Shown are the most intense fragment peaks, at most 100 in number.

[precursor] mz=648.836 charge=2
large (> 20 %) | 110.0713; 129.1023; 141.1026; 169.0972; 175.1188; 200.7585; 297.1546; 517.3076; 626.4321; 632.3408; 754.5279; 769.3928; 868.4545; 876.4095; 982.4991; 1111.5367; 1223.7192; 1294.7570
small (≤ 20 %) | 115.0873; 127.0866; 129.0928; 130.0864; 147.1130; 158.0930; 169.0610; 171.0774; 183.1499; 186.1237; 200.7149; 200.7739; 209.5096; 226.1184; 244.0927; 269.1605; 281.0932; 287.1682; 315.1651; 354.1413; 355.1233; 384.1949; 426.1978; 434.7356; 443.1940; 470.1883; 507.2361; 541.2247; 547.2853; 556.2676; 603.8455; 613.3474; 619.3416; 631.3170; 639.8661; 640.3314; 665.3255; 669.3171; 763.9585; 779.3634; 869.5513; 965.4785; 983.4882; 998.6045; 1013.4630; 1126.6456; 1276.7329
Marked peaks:
mz,ion
110.0713,Imm-H
158.0930,y1-NH3
169.0972,b2-NH3
175.1188,y1
186.1237,b2
244.0927,internal-EN
287.1682,a3
297.1546,b3-H2O
315.1651,b3
354.1413,internal-HDT
434.7356,y7 2+
517.3076,y4
556.2676,y9 2+
632.3408,y5
640.3314,precursor-NH3 2+
665.3255,b6
769.3928,y6
868.4545,y7
965.4785,y8-NH3
982.4991,y8
1111.5367,y9
Peptide: GKENVHDTIQR
Reliability: 99%
Modified residues: none | Formula: C53H89N19O19 | Share of listed intensity explained: 44% | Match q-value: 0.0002 | Measured neutral mass: 1295.657 Da | Order not shown by the fragments: G1-K2, T8-Q10

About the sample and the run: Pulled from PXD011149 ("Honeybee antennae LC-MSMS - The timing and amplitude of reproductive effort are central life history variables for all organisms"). The sample under study is from Apis mellifera. The sample was digested using trypsin. Spectra from Q Exactive.